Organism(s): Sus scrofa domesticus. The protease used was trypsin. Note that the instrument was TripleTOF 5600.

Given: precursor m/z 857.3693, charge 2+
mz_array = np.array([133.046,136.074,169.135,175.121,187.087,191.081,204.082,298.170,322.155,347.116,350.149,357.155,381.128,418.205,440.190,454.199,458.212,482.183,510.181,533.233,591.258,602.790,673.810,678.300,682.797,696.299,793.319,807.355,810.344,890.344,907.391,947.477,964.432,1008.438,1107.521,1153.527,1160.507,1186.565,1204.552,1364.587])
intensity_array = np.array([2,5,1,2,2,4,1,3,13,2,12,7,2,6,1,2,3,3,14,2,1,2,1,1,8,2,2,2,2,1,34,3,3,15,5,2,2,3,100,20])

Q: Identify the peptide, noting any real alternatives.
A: YWC[Carbamidomethyl]PVTPNYDQDR
Confidence in the match: 99%

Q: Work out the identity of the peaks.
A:
  136.074 Y immonium
  175.121 y1
  322.155 a2
  347.116 internal WC[Carbamidomethyl]
  350.149 b2
  418.205 y3
  454.199 y7^2
  482.183 a3
  510.181 b3
  533.233 y4
  602.790 y10^2
  682.797 y11^2
  696.299 y5
  793.319 y6-NH3
  807.355 b6
  810.344 y6
  907.391 y7
  1008.438 y8
  1107.521 y9
  1186.565 y10-H2O
  1204.552 y10
  1364.587 y11

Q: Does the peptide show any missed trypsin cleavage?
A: There are none.

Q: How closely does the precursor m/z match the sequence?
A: A theoretical m/z of 857.3699 puts the error at -0.7 ppm.

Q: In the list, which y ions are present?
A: y1, y3, y4, y5, y6, y7, y8, y9, y10 and y11.

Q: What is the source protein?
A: Seminal plasma protein pB1 (P80964), residues 113 to 125; the same sequence is also encoded elsewhere (other genes: 1).